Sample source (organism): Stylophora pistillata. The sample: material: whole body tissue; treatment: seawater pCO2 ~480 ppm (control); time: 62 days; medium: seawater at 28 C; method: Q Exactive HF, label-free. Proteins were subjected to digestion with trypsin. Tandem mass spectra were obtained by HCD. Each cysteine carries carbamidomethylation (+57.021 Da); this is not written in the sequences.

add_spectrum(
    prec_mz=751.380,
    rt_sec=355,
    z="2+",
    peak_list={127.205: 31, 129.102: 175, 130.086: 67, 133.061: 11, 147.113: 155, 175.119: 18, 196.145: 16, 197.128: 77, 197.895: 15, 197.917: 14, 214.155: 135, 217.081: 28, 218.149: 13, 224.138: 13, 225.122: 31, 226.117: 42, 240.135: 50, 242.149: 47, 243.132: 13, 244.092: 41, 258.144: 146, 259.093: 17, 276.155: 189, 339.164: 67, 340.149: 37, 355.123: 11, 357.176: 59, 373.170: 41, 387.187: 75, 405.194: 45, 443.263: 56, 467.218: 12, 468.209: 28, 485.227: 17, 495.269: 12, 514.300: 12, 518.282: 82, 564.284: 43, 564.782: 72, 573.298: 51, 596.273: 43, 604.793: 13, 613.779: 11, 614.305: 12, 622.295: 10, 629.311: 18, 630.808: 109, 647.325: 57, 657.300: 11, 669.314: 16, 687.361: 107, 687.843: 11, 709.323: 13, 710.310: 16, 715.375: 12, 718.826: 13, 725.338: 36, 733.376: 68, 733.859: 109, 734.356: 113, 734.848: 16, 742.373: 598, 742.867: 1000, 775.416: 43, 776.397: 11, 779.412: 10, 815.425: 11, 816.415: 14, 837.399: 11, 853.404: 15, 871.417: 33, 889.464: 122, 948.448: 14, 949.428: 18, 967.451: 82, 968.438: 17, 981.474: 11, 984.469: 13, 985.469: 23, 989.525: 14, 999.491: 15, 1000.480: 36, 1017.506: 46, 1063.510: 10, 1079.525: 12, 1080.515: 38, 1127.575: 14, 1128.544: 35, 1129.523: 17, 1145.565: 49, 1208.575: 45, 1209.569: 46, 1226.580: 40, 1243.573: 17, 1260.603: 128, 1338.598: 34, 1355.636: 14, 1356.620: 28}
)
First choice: QLDQQNKELEEK, probability 99%
Modified residues: none; Precursor neutral mass: 1500.745 Da
Ions assigned: 147.11 = y1, 276.16 = y2, 405.19 = y3, 518.28 = y4, 647.33 = y5, 775.42 = y6, 889.46 = y7, 1017.51 = y8, 1145.57 = y9, 573.30 = y9(2+), 1260.60 = y10, 630.81 = y10(2+), 687.36 = y11(2+), 242.15 = b2, 357.18 = b3, 485.23 = b4, 984.47 = b8, 1226.58 = b10, 1355.64 = b11, 129.10 = y1-H2O, 130.09 = y1-NH3, 258.14 = y2-H2O, 387.19 = y3-H2O, 629.31 = y5-H2O, 999.49 = y8-H2O, 1000.48 = y8-NH3, 1127.58 = y9-H2O, 1128.54 = y9-NH3, 564.28 = y9-H2O(2+), 564.78 = y9-NH3(2+), 1243.57 = y10-NH3, 622.30 = y10-NH3(2+), 224.14 = b2-H2O, 225.12 = b2-NH3, 339.16 = b3-H2O, 340.15 = b3-NH3, 467.22 = b4-H2O, 468.21 = b4-NH3, 596.27 = b5-NH3, 709.32 = b6-H2O, 710.31 = b6-NH3, 967.45 = b8-NH3, 1080.52 = b9-NH3, 1208.58 = b10-H2O, 1209.57 = b10-NH3, 604.79 = b10-H2O(2+), 1338.60 = b11-NH3, 669.31 = b11-H2O(2+), 214.16 = a2, 742.37 = prec-H2O(2+), 742.87 = prec-NH3(2+), 243.13 = int EL, 244.09 = int DQ, 259.09 = int EE